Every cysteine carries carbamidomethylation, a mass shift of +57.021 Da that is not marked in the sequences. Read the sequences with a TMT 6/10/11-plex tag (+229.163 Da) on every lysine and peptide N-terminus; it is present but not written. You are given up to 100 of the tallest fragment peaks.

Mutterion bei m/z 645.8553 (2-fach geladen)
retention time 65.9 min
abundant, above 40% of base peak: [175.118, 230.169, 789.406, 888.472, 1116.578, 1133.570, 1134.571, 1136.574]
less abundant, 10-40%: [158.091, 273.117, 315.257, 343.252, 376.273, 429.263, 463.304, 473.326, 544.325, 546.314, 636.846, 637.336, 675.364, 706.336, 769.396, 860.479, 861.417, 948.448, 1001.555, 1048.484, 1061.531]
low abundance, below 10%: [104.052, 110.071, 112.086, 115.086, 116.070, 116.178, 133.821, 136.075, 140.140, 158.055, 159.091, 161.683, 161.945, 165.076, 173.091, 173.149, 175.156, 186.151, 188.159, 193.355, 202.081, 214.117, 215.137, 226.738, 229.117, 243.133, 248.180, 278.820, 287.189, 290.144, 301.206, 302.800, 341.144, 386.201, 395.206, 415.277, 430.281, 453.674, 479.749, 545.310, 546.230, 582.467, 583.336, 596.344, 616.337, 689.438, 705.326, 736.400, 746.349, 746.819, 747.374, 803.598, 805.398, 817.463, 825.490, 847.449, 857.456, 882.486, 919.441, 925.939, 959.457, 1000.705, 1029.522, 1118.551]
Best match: LSNMNVIDR 0.99
Elemental formula: C51[13C]4H96N15[15N]O17S; Calculated monoisotopic mass: 1289.6965 Da; Matched intensity: 49%; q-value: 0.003; Precursor neutral mass: 1289.696 Da; Cleavage: one end was not made by the enzyme; Residues the ladder does not order: none
Ions assigned: 104.052 (immonium M) | 112.086 (immonium R-17) | 158.091 (y1-17) | 175.118 (y1) | 202.081 (int. SN) | 214.117 (int. NV) | 229.117 (int. ID) | 230.169 (tag ion) | 273.117 (y2-17) | 290.144 (y2) | 315.257 (a1) | 343.252 (b1) | 386.201 (y3-17) | 430.281 (b2) | 544.325 (b3) | 616.337 (y5) | 636.846 (precursor-18(2+)) | 637.336 (precursor-17(2+)) | 675.364 (b4) | 747.374 (y6) | 789.406 (b5) | 860.479 (a6) | 861.417 (y7) | 888.472 (b6) | 948.448 (y8) | 1001.555 (b7) | 1116.578 (b8)

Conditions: Source organism: Felis catus. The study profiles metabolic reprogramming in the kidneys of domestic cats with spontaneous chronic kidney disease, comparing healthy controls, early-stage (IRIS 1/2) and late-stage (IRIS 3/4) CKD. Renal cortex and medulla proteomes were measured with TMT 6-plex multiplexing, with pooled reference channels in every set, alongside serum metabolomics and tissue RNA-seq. Proteins were cut into peptides with trypsin. Data were collected on Orbitrap Fusion Lumos.